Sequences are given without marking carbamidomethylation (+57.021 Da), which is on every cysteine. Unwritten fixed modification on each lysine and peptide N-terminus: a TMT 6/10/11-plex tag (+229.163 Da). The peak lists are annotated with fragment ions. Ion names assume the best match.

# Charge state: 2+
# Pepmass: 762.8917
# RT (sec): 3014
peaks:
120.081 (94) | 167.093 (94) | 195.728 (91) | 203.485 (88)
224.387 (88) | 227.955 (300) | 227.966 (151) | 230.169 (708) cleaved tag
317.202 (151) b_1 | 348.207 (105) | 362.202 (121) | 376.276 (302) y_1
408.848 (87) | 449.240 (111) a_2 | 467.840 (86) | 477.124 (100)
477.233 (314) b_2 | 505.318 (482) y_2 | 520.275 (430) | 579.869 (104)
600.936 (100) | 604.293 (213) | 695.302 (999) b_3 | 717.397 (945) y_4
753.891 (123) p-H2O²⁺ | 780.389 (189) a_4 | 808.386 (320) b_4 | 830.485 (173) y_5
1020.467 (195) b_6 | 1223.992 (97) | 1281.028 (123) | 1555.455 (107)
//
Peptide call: SCW(diox)IPDEK 0.90
Mods: dioxidation on W3
Molecular formula: C61[13C]8H107N13[15N]2O21S
Calculated mass: 1523.7696 Da
Precursor mass error: -0.5 ppm
Intensity explained: 66%
Observed mass: 1523.769 Da

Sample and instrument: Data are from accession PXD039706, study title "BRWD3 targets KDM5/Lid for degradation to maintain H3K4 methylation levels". The sample originates from Drosophila melanogaster. Conditions of this sample: material: embryos; time: 18-24 h after egg laying; extract: anti-HA immunoprecipitation; mixed conditions: BRWD3-HA IP and Oregon-R control IP, 3 replicates each. The digest was prepared with trypsin. Acquired on Orbitrap Fusion with HCD.